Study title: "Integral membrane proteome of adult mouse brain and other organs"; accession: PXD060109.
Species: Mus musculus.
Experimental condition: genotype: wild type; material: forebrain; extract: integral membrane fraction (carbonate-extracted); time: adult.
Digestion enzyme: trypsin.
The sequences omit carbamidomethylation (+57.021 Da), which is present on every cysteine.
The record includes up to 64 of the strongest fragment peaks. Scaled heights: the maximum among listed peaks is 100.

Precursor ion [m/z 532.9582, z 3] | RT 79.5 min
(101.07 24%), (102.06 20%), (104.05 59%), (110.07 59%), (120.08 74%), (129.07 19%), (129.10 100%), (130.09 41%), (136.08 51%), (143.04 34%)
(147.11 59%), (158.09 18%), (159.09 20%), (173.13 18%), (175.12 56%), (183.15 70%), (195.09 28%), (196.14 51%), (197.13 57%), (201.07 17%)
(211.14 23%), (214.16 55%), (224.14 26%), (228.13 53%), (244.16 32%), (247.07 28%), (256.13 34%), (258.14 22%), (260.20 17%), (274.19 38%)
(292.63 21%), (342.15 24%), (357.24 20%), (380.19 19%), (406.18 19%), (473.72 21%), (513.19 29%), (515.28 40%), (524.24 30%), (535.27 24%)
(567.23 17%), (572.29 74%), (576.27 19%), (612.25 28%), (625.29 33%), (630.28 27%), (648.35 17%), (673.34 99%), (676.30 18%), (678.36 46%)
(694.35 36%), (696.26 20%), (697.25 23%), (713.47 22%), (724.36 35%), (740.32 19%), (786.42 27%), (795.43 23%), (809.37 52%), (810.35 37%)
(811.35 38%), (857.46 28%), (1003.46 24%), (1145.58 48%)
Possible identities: {"QLPIDSDDSRPLLK": "highly likely, 90%"}
Modifications: none
Monoisotopic mass: 1595.8519 Da
Explained intensity: 20%
Backbone bonds with an ion: 5 of 13
From protein: Glutamate receptor ionotropic, kainate 3 (Grik3, B1AS29)
Neutral mass: 1595.853 Da
Fragment matches: 101.07 a1 | 129.10 y1-H2O | 130.09 y1-NH3 | 147.11 y1 | 214.16 a2 | 224.14 b2-H2O | 260.20 y2 | 357.24 y6 2+ | 678.36 y12 2+ | 713.47 y6 | 1145.58 y10